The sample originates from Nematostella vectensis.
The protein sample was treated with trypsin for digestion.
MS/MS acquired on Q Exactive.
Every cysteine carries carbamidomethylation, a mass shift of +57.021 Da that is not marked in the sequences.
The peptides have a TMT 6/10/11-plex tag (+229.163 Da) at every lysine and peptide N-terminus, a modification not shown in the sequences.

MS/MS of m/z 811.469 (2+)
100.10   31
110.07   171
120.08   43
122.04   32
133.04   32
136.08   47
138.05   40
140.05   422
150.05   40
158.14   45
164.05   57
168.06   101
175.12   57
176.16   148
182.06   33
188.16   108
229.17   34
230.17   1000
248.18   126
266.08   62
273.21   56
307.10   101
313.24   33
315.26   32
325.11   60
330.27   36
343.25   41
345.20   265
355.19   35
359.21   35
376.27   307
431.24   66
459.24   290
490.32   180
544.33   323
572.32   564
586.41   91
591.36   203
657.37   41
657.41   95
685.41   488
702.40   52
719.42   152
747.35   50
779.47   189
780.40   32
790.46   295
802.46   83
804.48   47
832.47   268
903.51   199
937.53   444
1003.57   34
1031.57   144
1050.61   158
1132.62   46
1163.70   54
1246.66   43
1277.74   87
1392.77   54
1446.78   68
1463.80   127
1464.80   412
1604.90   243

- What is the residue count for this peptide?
  The peptide has 10 residues.

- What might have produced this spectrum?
  DNLIFAQTNK, 99%

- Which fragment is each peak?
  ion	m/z
cleaved tag	230.17
b3	572.32
b4	685.41
y6	937.53
a3	544.33
y1	376.27
y5	790.46
b2	459.24
b5	832.47
b1	345.20
y3	591.36
b6	903.51
y2	490.32
y7	1050.61
y4	719.42
b7	1031.57
a4	657.41
y9	1277.74
p-H2O^2	802.46
a2	431.24
y8	1163.70
y4-NH3	702.40
a5	804.48
b8	1132.62
imm F	120.08
b9	1246.66
a7	1003.57

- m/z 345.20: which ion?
  The peak at m/z 345.20 comes from b1, that is, the first residue (D), charge 1+.